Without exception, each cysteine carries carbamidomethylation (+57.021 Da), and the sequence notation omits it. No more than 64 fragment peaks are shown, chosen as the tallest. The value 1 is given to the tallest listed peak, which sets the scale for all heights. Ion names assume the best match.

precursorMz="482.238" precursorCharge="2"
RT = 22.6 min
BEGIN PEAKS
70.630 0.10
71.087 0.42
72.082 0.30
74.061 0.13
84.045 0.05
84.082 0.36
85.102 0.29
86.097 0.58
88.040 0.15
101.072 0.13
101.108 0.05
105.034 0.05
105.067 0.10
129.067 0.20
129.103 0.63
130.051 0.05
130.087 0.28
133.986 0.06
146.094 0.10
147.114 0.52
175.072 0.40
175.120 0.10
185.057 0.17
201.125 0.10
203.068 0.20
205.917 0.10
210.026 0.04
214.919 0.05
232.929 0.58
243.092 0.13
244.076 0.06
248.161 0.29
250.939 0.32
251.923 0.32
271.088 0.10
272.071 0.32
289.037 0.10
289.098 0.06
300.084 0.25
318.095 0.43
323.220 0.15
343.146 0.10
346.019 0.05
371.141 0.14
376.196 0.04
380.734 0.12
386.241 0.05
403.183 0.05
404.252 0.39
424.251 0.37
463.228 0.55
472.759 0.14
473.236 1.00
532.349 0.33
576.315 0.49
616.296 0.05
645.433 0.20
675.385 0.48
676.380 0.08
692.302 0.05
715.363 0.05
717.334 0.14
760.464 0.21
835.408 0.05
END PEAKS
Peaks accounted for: 72.08 is imm(V); 84.05 is imm(Q-NH3); 86.10 is imm(L/I); 101.07 is a1; 175.12 is y1; 271.09 is b2-H2O; 272.07 is b2-NH3; 289.10 is b2; 371.14 is b3-NH3; 376.20 is y3; 463.23 is y4; 473.24 is precursor-H2O 2+; 576.32 is y5; 675.39 is y6; 835.41 is y7
Proposed peptide: QCVISNSR
How sure: 99%
Modifications: only the fixed ones
Calculated mass: 962.4604 Da
Share of listed intensity explained: 31%
Precursor neutral mass: 962.461 Da

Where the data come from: Enzyme used for proteolysis: trypsin. What were the spectra measured on? Q Exactive.